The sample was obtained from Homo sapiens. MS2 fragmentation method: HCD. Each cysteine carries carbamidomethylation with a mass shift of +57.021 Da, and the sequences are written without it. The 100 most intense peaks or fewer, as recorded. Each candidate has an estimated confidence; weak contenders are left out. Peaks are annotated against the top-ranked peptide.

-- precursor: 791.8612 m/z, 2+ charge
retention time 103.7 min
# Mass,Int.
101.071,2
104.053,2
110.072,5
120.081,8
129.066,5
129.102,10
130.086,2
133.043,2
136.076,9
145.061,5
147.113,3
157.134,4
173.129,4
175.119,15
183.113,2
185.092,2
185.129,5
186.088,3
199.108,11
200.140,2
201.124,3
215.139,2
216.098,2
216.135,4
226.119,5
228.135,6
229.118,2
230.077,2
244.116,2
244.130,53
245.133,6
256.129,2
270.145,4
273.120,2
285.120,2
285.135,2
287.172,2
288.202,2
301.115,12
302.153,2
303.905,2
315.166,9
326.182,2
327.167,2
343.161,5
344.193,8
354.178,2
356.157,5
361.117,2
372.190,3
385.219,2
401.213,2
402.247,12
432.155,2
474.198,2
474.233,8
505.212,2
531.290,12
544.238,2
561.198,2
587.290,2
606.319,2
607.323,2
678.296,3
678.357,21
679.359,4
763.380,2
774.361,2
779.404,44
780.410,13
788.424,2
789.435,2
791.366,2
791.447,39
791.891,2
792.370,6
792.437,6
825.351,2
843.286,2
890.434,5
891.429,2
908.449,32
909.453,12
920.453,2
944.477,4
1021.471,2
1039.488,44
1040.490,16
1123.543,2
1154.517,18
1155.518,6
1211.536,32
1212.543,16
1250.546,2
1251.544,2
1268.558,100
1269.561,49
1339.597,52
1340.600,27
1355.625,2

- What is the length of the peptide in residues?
  A total of 15 residues.

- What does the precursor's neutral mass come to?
  1581.708 Da, found by subtracting 1.00728 from the m/z and multiplying the difference by 2.

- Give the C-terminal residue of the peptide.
  R = arginine.

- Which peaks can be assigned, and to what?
  175.12 is y1+, 288.20 is y2+, 402.25 is y3+, 531.29 is y4+, 678.36 is y5+, 779.40 is y6+, 908.45 is y7+, 1039.49 is y8+, 1154.52 is y9+, 1211.54 is y10+, 1268.56 is y11+, 1339.60 is y12+, 145.06 is b2+, 244.13 is b3+, 315.17 is b4+, 372.19 is b5+, 544.24 is b7+, 385.22 is y3-NH3+, 890.43 is y7-H2O+, 1021.47 is y8-H2O+, 1250.55 is y11-H2O+, 1251.54 is y11-NH3+, 226.12 is b3-H2O+, 354.18 is b5-H2O+, 216.14 is a3+, 287.17 is a4+, 344.19 is a5+, 101.07 is int AG-CO, 129.07 is int AG, 186.09 is int AGG, 200.14 is int NI-CO, 228.14 is int NI, 230.08 is int GGD, 301.12 is int AGGD, 361.12 is int GGDM, 104.05 is Imm-M, 120.08 is Imm-F, 245.13 is b3+ iso1, 679.36 is y5+ iso1, 780.41 is y6+ iso1, 891.43 is y7-H2O+ iso1, 909.45 is y7+ iso1, 1040.49 is y8+ iso1, 1155.52 is y9+ iso1, 1212.54 is y10+ iso1, 1269.56 is y11+ iso1, 1340.60 is y12+ iso1

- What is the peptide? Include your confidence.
  SGVAGGDMETFENIR - confident

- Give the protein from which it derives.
  Mucin-5B (MUC5B, Q9HC84), residues 1801 to 1815.

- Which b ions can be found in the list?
  b2, b3, b4, b5 and b7.

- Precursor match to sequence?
  The computed m/z is 791.8619; the error is therefore -0.9 ppm.